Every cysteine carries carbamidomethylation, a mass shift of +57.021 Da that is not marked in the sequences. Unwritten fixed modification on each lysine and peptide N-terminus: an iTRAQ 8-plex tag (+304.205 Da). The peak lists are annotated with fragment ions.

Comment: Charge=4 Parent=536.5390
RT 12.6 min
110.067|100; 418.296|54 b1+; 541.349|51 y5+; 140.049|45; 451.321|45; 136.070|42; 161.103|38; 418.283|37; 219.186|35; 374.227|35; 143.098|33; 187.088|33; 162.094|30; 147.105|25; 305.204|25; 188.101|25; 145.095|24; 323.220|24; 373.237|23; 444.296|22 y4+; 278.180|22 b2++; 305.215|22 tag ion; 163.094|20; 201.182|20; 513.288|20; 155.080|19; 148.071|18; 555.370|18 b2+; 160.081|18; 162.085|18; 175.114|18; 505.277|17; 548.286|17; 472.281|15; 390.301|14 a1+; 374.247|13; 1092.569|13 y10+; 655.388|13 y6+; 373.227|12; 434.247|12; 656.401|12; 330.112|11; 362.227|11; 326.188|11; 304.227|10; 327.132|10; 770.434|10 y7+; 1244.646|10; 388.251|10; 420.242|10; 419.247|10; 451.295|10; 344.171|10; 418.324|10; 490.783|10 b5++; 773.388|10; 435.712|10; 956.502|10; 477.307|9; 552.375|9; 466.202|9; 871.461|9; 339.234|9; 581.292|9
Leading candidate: IHVYYAHGQDNPGLVR - high, 90%
Formula: C90[13C]7H147N28[15N]O26
Matched intensity: 19%
Bonds covered: 8 of 15
From protein: CG-1 domain-containing protein (Ahy_Scaffold6g108148, A0A444WPP0)
Location: 195-210
Protein's organism: Arachis hypogaea
Residues the ladder does not order: V3-Y5, H7-Q9, G13-R16

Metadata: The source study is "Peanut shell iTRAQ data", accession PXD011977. The sample was sourced from Arachis hypogaea. The enzyme used for digestion was trypsin. MS used: TripleTOF 5600.